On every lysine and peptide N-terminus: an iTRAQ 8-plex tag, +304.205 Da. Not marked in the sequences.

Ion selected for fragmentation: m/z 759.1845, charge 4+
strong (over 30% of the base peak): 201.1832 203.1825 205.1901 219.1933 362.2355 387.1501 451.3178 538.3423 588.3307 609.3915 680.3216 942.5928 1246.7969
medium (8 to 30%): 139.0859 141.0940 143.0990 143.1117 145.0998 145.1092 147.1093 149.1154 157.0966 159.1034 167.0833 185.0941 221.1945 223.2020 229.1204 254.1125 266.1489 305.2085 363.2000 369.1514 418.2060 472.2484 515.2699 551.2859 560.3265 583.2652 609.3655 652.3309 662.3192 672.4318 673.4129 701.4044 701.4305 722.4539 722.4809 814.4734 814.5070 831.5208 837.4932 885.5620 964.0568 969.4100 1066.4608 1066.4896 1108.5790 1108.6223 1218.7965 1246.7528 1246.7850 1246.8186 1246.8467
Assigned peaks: 266.1489 [internal-PPA]; 362.2355 [b(1)+]; 387.1501 [internal-PSSD]; 451.3178 [y(1)+]; 538.3423 [y(2)+]; 551.2859 [internal-PPPAST]; 560.3265 [a(3)+]; 588.3307 [b(3)+]; 609.3915 [y(3)+]; 672.4318 [b(7)++]; 701.4044 [b(4)+]; 722.4809 [y(4)+]; 814.5070 [b(5)+]; 837.4932 [y(5)+]; 1108.6223 [y(8)+]; 1246.7969 [b(6)+]
What it could be:
- GPELLKPPPASTEPSSDLASK: 99%
Modified residues: only the fixed ones | Molecular formula: C114[13C]21H225N32[15N]3O42 | Error: -2.4 ppm | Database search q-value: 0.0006 | Measured neutral mass: 3032.709 Da | Order not shown by the fragments: P2-E3, P8-E13, P14-S16

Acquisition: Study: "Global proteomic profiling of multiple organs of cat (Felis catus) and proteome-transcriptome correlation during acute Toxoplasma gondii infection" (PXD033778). Species of origin: Felis catus. Conditions of this sample: time: 7 days post-infection. The protease here was trypsin. Mass spectrometer: TripleTOF 5600.